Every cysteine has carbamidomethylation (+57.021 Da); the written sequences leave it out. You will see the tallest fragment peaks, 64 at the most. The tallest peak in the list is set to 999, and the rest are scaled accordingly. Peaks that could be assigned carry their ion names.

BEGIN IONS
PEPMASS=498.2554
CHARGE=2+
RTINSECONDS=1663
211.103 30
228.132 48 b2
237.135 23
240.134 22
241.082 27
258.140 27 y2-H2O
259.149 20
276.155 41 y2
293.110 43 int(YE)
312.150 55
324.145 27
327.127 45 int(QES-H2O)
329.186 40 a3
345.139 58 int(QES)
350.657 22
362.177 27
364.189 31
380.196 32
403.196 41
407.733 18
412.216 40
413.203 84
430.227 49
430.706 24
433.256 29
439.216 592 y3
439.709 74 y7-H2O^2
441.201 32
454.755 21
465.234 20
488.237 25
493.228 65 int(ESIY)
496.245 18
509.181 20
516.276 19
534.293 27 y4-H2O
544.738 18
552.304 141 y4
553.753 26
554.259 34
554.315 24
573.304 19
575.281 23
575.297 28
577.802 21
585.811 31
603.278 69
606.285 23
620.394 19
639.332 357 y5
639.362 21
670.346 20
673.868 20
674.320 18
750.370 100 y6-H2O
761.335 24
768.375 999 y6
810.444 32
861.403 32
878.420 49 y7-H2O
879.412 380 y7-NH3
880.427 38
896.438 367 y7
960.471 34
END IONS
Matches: {"VQESIYEK": "very strong"}
Elemental formula: C44H70N10O16 | Mass error: -0.9 ppm | Explained intensity: 72% | Backbone bonds with an ion: 6 of 7 | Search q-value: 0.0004 | Protein's organism: Caulobacter vibrioides | Neutral mass: 994.496 Da | Residues the ladder does not order: E7-K8

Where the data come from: Species: Caulobacter vibrioides NA1000. The sample: strain: NA1000; material: whole cells. Proteins were cut into peptides with trypsin. Analysis was carried out on timsTOF Pro.